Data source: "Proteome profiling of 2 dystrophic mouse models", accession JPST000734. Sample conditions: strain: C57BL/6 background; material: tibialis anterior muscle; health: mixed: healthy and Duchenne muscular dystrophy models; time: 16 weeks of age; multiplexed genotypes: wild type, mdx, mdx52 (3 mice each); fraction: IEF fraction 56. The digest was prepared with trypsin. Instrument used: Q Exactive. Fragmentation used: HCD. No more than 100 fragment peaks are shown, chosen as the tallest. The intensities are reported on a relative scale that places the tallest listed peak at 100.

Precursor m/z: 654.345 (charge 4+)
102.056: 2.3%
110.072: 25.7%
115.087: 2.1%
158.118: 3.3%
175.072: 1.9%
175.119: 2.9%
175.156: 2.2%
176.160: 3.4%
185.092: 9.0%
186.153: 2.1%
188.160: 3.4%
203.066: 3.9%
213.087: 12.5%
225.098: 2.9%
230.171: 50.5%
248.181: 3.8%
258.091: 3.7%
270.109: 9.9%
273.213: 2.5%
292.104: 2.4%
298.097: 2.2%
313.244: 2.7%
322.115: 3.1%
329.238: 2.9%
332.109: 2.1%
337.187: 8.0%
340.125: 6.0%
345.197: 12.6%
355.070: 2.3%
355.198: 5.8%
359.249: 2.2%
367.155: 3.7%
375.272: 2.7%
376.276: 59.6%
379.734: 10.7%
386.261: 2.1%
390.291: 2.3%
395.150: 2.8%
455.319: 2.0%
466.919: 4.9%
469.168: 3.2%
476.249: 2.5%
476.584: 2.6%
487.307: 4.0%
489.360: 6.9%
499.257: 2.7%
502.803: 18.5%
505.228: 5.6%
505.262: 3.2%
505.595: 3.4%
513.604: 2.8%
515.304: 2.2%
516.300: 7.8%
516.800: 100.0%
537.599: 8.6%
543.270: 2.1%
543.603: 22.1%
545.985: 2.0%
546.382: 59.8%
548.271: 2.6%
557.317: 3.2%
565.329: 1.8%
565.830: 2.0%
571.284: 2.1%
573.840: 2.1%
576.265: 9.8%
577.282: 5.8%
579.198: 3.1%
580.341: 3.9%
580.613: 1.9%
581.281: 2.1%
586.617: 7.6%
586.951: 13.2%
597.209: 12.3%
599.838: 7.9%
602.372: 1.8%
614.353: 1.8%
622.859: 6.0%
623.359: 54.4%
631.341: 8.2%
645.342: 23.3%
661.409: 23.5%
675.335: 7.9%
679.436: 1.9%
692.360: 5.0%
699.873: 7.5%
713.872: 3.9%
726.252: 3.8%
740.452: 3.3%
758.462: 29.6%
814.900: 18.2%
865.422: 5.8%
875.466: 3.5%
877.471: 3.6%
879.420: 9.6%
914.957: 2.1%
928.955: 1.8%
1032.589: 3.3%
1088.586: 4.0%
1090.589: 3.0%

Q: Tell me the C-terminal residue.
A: Lysine (K)

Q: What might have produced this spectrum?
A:
* [TMT6plex]-DC[Carbamidomethyl]AVK[TMT6plex]PC[Carbamidomethyl]HSDEVPDGIK[TMT6plex] 99%

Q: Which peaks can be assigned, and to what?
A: 376.276 = y1 | 489.360 = y2 | 546.382 = y3 | 661.409 = y4 | 758.462 = y5 | 379.734 = y5++ | 345.197 = b1 | 505.228 = b2 | 576.265 = b3 | 675.335 = b4 | 1032.589 = b5 | 516.800 = b5++ | 565.329 = b6++ | 645.342 = b7++ | 713.872 = b8++ | 476.249 = b8+++ | 505.262 = b9+++ | 814.900 = b10++ | 543.603 = b10+++ | 879.420 = b11++ | 586.617 = b11+++ | 928.955 = b12++ | 359.249 = y1-NH3 | 740.452 = y5-H2O | 548.271 = a3 | 175.072 = internal SD-CO | 185.092 = internal PD-CO | 203.066 = internal SD | 213.087 = internal PD | 225.098 = internal HS | 258.091 = internal PC[Carbamidomethyl] | 270.109 = internal PDG | 298.097 = internal C[Carbamidomethyl]H | 322.115 = internal HSD-H2O | 332.109 = internal SDE | 340.125 = internal HSD | 395.150 = internal PC[Carbamidomethyl]H | 455.319 = internal K[TMT6plex]P | 469.168 = internal HSDE | 597.209 = internal PC[Carbamidomethyl]HSD | 726.252 = internal PC[Carbamidomethyl]HSDE | 102.056 = immonium E | 110.072 = immonium H | 230.171 = intact tag | 476.584 = b8+++ 13C | 505.595 = b9+++ 13C | 565.830 = b6++ 13C | 586.951 = b11+++ 13C

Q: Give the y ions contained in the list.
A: y1, y2, y3, y4 and y5.

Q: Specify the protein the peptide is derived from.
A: ERO1-like protein alpha (Ero1a, Q8R180), residues 98 to 114.